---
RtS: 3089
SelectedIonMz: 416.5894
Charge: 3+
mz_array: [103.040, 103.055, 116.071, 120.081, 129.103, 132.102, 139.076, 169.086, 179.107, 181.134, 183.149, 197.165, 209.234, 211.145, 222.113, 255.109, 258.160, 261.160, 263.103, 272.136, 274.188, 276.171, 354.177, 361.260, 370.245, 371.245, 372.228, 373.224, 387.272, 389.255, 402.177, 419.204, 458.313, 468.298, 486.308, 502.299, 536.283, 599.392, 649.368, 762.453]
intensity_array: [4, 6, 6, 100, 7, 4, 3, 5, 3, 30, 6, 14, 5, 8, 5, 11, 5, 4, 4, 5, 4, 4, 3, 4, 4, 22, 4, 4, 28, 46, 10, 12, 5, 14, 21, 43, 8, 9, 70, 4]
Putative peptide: KFLPLFDRVL
Assignment confidence: almost certain
Modifications: none
Chemical formula: C62H98N14O13
Monoisotopic mass: 1246.7438 Da
Mass error: +2.1 ppm
Explained intensity: 77%
Bond coverage: 7 of 9
Observed mass: 1246.746 Da
Peptide ends: one end was not made by the enzyme
Order not shown by the fragments: K1-F2, R8-V9
Peak annotations:
ion	m/z
F immonium	120.081
y1	132.102
int. LP-CO	183.149
int. LP	211.145
b2-H2O	258.160
int. FL	261.160
int. FD	263.103
int. DR	272.136
b2	276.171
a3	361.260
y3-NH3	370.245
b3-H2O	371.245
b3-NH3	372.228
y3	387.272
b3	389.255
int. FDR	419.204
a4	458.313
b4-H2O	468.298
b4	486.308
y4	502.299
b5	599.392
y5	649.368
y6	762.453

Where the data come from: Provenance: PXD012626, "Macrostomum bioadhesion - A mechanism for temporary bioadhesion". Sample: Macrostomum lignano. The digesting enzyme was Lys-N. Instrument used: Q Exactive. Fragmentation used: HCD.